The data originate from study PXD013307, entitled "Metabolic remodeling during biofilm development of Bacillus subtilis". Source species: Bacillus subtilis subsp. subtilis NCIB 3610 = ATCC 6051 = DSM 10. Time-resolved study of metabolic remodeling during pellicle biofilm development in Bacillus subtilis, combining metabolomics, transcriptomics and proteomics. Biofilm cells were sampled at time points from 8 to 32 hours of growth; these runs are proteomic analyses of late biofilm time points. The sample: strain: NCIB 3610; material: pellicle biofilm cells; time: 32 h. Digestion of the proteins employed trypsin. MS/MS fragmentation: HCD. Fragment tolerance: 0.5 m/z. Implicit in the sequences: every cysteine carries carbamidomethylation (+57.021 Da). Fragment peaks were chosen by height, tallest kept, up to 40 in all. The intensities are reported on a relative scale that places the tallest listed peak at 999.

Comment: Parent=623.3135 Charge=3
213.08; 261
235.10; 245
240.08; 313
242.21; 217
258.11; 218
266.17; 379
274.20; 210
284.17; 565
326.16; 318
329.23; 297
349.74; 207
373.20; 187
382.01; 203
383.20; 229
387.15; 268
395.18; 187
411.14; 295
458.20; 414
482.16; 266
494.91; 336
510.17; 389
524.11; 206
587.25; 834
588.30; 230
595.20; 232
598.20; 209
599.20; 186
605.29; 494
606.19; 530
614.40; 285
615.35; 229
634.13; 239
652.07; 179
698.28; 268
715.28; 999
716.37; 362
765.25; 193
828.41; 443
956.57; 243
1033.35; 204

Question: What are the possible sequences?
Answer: CSYATSIEQLQEALVR (confident, 99%)

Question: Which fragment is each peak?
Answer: 274.20 y2, 387.15 y3, 458.20 y4, 587.25 y5, 715.28 y6, 828.41 y7, 956.57 y8, 411.14 b3, 482.16 b4, 698.28 y6-NH3, 652.07 b6-H2O, 765.25 b7-H2O, 588.30 y5 isotope, 716.37 y6 isotope

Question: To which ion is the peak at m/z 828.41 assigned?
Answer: The ion at m/z 828.41 is y7, corresponding to the last 7 residues (LQEALVR), charge 1+.

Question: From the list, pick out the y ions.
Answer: y2, y3, y4, y5, y6, y7 and y8.